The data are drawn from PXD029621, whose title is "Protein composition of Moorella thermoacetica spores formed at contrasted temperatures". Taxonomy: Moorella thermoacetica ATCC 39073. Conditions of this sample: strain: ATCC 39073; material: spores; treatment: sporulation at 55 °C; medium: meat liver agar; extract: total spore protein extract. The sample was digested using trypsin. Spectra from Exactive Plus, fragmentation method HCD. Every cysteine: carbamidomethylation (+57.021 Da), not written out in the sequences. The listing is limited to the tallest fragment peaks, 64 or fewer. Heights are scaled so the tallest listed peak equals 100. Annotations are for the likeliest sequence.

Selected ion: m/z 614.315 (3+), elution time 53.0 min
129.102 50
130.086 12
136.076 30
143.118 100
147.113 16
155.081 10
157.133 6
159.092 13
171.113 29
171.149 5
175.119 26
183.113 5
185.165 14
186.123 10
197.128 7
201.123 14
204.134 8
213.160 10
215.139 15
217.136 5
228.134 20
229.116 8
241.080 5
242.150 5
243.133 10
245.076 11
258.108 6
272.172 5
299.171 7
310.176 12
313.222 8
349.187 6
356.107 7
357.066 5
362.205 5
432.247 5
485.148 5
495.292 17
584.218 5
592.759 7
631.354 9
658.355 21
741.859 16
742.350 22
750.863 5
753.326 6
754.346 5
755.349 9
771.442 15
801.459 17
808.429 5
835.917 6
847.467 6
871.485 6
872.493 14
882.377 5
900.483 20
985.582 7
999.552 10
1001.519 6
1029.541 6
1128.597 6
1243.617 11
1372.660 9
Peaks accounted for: y1 +K (147.113), y2 +Y (310.176), y4 +GK (495.292), y5 +Y (658.355), y6 +L (771.442), y7 +E (900.483), y8 +V (999.552), y9 +E (1128.597), y10 +D (1243.617), y11 +E (1372.660), y12 2+ +Q (750.863), y14 2+ +GI (835.917), b2 +GL (171.113), b3 +G (228.134), y1-H2O (129.102), y1-NH3 (130.086), y12-H2O 2+ (741.859), y12-NH3 2+ (742.350), a2 (143.118), internal GK (186.123), internal EV-CO (201.123), internal EL-CO (215.139), internal EV (229.116), internal IQ (242.150), internal EL (243.133), internal ED (245.076), internal QE (258.108), internal GIQ (299.171), internal YGK (349.187), Imm-Y (136.076)
Best candidate: GLGIQEDEVELYGKYK
ID confidence: 0.99
Also possible: nothing close
Modified residues: none; Calculated monoisotopic mass: 1839.9254 Da; Bonds covered: 13 of 15; Observed mass: 1839.923 Da; Residues the ladder does not order: G1-L2, G13-K14